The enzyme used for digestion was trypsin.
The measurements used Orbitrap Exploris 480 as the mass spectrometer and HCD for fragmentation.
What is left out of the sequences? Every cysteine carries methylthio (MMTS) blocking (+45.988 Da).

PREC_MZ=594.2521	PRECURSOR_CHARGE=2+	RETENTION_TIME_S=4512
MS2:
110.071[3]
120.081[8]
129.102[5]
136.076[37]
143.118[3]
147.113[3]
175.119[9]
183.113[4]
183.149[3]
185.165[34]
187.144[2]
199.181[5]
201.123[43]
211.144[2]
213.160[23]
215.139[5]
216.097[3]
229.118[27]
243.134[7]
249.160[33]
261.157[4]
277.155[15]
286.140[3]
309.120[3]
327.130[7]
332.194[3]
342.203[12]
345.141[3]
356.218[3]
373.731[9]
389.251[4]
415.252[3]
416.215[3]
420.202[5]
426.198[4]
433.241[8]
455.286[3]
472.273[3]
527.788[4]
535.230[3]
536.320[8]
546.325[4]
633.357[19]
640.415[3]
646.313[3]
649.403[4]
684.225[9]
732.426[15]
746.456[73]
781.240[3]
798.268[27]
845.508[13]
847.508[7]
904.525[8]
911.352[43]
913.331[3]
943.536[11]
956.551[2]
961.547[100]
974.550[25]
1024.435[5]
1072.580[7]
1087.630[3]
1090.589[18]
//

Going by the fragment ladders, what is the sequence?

The 2+ precursor at m/z 594.2521 corresponds to a neutral mass of 1186.490 Da.

y ions in order from the C-terminus, measured from water plus a proton (19.018):
y1 175.119: +156.101 = R
y3 420.202: +245.083 = a gap consistent with M + N
y4 535.230: +115.028 = D
y5 684.225: +148.995 = C(+45.99)
y6 798.268: +114.043 = N
y7 911.352: +113.084 = L/I
y8 1024.435: +113.083 = L/I
MH+ - last y ion: 163.06 = Y

Combined: YLLNCD[245.083 Da]R. These steps give only the mass of each gap. Any L could be I.

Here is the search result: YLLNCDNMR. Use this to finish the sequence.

245.083 = NM (calculated 245.083)
The whole peptide comes to 1186.493 Da, against 1186.490 measured.

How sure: 0.99
Identified fragments: 911.352 [y(7)], 136.076 [imm Y], 249.160 [a(2)], 798.268 [y(6)], 277.155 [b(2)], 684.225 [y(5)], 175.119 [y(1)], 1024.435 [y(8)], 420.202 [y(3)], 781.240 [y(6)-NH3], 535.230 [y(4)]
Probable co-eluting peptide: VLELVSITANK, charge 2, m/z 593.86; its peaks: 147.113 [y(1)], 213.160 [b(2)], 261.157 [y(2)], 332.194 [y(3)], 342.203 [b(3)], 433.241 [y(4)], 455.286 [b(4)], 546.325 [y(5)], 633.357 [y(6)], 732.426 [y(7)], 845.508 [y(8)], 974.550 [y(9)], 1087.630 [y(10)]